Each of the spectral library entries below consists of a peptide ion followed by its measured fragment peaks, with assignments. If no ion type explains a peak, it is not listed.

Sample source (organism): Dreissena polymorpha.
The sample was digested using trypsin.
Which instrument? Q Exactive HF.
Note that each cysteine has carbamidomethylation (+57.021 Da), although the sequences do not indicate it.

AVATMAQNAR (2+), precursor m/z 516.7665
72.0814 / 0.379 = immonium V, 74.0607 / 0.031 = immonium T, 84.0448 / 0.032 = immonium Q-NH3, 101.0712 / 0.024 = immonium Q, 104.0533 / 0.112 = immonium M, 112.0869 / 0.024 = immonium R-NH3, 143.1178 / 1.000 = a2, 145.0970 / 0.091 = int. AT-CO
158.0916 / 0.047 = y1-NH3, 171.1127 / 0.680 = b2, 173.0924 / 0.109 = int. AT, 175.1190 / 0.272 = y1, 200.1025 / 0.017 = int. AQ, 203.0847 / 0.020 = int. MA, 242.1492 / 0.096 = b3, 246.1549 / 0.020 = y2
286.1216 / 0.027 = int. ATM-H2O, 304.1318 / 0.022 = int. ATM, 325.1864 / 0.064 = b4-H2O, 360.1973 / 0.070 = y3, 375.1679 / 0.024 = int. ATMA, 422.7078 / 0.062 = y8-H2O 2+, 471.2333 / 0.028 = y4-NH3, 488.2542 / 0.151 = y4
542.2704 / 0.024 = y5-NH3, 559.2947 / 0.474 = y5, 690.3339 / 0.392 = y6, 791.3818 / 0.313 = y7, 844.4070 / 0.095 = y8-H2O, 862.4199 / 0.614 = y8
Certainty: high, 99%